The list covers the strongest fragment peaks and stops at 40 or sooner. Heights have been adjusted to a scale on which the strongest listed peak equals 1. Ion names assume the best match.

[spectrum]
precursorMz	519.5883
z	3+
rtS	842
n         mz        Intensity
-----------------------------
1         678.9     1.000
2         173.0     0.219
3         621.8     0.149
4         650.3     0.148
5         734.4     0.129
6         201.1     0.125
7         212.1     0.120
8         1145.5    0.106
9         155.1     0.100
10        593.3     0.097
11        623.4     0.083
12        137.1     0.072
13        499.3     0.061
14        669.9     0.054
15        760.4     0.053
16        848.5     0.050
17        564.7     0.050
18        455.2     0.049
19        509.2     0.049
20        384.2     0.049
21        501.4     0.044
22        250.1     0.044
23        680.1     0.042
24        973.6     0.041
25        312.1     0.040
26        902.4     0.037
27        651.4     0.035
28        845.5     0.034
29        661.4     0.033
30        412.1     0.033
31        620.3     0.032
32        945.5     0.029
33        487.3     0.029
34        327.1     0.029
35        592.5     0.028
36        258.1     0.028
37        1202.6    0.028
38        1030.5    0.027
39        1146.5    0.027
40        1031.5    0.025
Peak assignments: 155.1 (y1); 212.1 (y2); 327.1 (y3); 384.2 (y4); 455.2 (y5); 623.4 (y7); 312.1 (y7++); 848.5 (y10); 564.7 (y13++); 593.3 (y14++); 621.8 (y15++); 650.3 (y16++); 678.9 (y17++); 201.1 (b2); 258.1 (b3); 137.1 (y1-H2O); 509.2 (y6-NH3); 669.9 (y17-H2O++); 173.0 (a2); 734.4 (y9-NH3 or y18-H2O++)
Match: AEGGGGGGR[+10.0083]PGAPAAGDGK[+8.0142] (0.99)
PTMs: a heavy SILAC label on R9 and a heavy SILAC label on K19; Theoretical neutral mass: 1555.7458 Da; Share of listed intensity explained: 77%; Species: Homo sapiens; Precursor neutral mass: 1555.743 Da

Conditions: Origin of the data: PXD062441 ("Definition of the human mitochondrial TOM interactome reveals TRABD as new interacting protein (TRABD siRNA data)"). Derived from Homo sapiens. The sample: strain: HEK293 Flp-In T-REx; material: whole cell lysate; medium: SILAC DMEM high glucose with 10% dialyzed FBS; time: 72 h after siRNA transfection; silac mix: TRABD siRNA versus non-targeting siRNA. Protein cleavage by trypsin. Fragmentation: HCD; instrument: Orbitrap Ascend. Fragment tolerance: 0.5 m/z.